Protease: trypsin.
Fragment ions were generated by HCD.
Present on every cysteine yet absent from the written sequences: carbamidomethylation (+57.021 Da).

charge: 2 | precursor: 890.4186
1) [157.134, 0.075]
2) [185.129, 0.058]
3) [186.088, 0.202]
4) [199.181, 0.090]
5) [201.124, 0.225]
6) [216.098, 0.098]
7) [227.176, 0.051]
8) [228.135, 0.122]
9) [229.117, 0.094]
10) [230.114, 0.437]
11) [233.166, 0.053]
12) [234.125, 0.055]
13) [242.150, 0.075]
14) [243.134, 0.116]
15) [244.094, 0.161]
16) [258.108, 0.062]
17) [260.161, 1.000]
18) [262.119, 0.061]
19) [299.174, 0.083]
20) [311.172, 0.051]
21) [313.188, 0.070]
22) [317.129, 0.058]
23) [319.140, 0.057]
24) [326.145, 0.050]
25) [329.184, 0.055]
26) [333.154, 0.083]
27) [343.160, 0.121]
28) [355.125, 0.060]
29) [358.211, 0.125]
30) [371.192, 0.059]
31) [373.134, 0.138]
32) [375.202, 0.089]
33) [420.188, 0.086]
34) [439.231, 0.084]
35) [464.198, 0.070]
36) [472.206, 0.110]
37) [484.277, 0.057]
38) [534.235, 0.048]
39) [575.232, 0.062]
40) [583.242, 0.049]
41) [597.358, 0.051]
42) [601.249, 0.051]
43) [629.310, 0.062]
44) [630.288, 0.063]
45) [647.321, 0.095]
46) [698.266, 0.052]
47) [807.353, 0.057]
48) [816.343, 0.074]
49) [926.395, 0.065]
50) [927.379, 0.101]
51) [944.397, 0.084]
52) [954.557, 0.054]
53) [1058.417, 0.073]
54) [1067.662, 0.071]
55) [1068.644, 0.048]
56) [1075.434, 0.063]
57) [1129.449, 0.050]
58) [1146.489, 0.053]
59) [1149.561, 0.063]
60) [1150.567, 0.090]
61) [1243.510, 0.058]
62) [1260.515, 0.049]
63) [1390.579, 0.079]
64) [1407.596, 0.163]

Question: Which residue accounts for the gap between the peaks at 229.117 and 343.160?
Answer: The step is 114.043; asparagine (N) has residue mass 114.043 and matches it.

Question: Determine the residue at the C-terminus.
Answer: Glutamine [Q].

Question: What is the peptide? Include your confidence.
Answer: DLNEENTQMANFILQ
P(correct): 99%
Lower-ranked matches: none close

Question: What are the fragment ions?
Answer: {"186.088": "internal AN", "199.181": "internal IL-CO", "201.124": "a2", "216.098": "internal NT", "227.176": "internal IL", "228.135": "internal LN", "229.117": "b2", "230.114": "internal TQ", "234.125": "internal NF-CO", "242.150": "y2-H2O", "243.134": "y2-NH3", "244.094": "internal NE", "260.161": "y2", "262.119": "internal NF", "317.129": "internal MAN", "333.154": "internal ANF", "343.160": "b3", "355.125": "internal NEE-H2O", "373.134": "internal NEE", "375.202": "internal NFI", "464.198": "internal MANF", "472.206": "b4", "583.242": "b5-H2O", "601.249": "b5", "698.266": "b6-NH3", "816.343": "b7", "926.395": "b8-H2O", "927.379": "b8-NH3", "944.397": "b8", "1058.417": "b9-NH3", "1075.434": "b9", "1129.449": "b10-NH3", "1146.489": "b10", "1243.510": "b11-NH3", "1260.515": "b11", "1390.579": "b12-NH3", "1407.596": "b12"}